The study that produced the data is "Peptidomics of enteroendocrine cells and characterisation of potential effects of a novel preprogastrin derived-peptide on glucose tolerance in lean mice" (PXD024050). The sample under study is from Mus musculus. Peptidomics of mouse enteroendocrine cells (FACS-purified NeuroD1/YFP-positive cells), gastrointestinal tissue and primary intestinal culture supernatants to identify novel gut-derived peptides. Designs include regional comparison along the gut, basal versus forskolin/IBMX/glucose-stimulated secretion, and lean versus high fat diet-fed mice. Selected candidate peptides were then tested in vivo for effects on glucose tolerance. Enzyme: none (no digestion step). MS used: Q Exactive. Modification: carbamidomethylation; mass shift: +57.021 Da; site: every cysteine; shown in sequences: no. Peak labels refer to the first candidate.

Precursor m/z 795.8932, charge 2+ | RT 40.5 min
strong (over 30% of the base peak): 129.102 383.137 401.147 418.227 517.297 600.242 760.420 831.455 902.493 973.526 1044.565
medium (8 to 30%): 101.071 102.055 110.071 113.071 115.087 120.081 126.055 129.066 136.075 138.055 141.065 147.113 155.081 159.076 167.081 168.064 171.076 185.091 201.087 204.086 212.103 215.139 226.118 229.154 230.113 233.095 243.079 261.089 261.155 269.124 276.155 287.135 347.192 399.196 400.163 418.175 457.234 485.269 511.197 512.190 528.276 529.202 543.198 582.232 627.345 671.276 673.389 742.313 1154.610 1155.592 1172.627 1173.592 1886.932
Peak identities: 147.11 = y1, 276.16 = y2, 347.19 = y3, 418.23 = y4, 517.30 = y5, 673.39 = y7, 760.42 = y8, 831.46 = y9, 902.49 = y10, 973.53 = y11, 1044.57 = y12, 1172.63 = y13, 261.09 = b2, 129.10 = y1-H2O, 1154.61 = y13-H2O, 1155.59 = y13-NH3, 243.08 = b2-H2O, 401.15 = b4-H2O, 529.20 = b5-H2O, 600.24 = b6-H2O, 671.28 = b7-H2O, 742.31 = b8-H2O, 102.06 = a1, 233.10 = a2, 141.07 = int(GT-H2O), 159.08 = int(GT), 201.09 = int(AE), 212.10 = int(TQ-H2O), 230.11 = int(TQ), 269.12 = int(GTQ-H2O), 287.14 = int(GTQ), 418.18 = int(MGTQ), 101.07 = Q immonium
Possible identities:
1. EMGTQAAAASGVVAAEK	99%
PTMs: none | Theoretical neutral mass: 1589.7719 Da | Precursor mass error: -0.0 ppm | Explained intensity: 68% | Cleavages seen: 13 of 16 | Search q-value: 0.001 | Protein: Serpin B12 (Serpinb12, Q9D7P9) | Position in protein: 372-388 | Organism: Mus musculus | Residues the ladder does not order: E1-M2, G3-T4, G11-V12